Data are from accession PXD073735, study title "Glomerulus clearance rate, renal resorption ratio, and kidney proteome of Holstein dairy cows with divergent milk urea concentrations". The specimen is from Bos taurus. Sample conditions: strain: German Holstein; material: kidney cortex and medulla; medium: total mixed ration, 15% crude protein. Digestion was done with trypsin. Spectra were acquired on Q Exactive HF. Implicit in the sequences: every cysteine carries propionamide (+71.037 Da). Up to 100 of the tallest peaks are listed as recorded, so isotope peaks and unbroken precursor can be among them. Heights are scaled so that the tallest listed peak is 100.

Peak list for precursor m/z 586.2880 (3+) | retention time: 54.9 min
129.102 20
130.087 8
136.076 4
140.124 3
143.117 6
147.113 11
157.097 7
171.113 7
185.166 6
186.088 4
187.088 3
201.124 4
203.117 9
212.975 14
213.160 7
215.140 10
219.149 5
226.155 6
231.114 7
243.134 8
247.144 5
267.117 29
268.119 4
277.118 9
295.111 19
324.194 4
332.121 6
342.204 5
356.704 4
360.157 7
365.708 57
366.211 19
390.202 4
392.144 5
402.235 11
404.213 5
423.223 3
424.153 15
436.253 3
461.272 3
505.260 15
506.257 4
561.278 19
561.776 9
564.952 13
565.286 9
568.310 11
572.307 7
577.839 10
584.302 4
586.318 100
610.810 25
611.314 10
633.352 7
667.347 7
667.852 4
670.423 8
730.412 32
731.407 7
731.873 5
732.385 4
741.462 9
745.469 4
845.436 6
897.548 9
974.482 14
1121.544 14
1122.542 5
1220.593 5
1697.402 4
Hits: {"M(+15.99)FEIVFEDPKTAGEK": "high, 99%"}
Mods: oxidation on M1
Calculated mass: 1755.8389 Da
Precursor error: +1.8 ppm
Share of listed intensity explained: 65%
Backbone bonds with an ion: 11 of 14
Species: Bos taurus
Measured neutral mass: 1755.842 Da
Order not shown by the fragments: M1-F2, A12-E14
Ions assigned:
129.102 → y1-H2O
130.087 → y1-NH3
147.113 → y1
185.166 → int(IV-CO)
213.160 → int(IV)
215.140 → int(EI-CO)
219.149 → int(VF-CO)
226.155 → int(PK)
231.114 → b2-CH4SO
243.134 → int(EI)
247.144 → int(VF)
267.117 → a2
268.119 → a2 isotope
277.118 → int(FE)
295.111 → b2
324.194 → int(EIV-H2O)
342.204 → int(EIV)
356.704 → y7-H2O^2+
360.157 → b3-CH4SO
365.708 → y7^2+
366.211 → y7^2+ isotope
390.202 → int(FEI)
392.144 → int(FED)
404.213 → y4
423.223 → y8^2+
424.153 → b3
505.260 → y5
561.278 → y10^2+
561.776 → y10^2+ isotope
564.952 → precursor-CH4SO^3+
565.286 → precursor-CH4SO^3+ isotope
572.307 → b5-CH4SO
584.302 → int(PKTAGE)
610.810 → y11^2+
611.314 → y11^2+ isotope
633.352 → y6
667.347 → y12^2+
667.852 → y12^2+ isotope
730.412 → y7
731.873 → y13^2+
845.436 → y8
974.482 → y9
1121.544 → y10
1122.542 → y10 isotope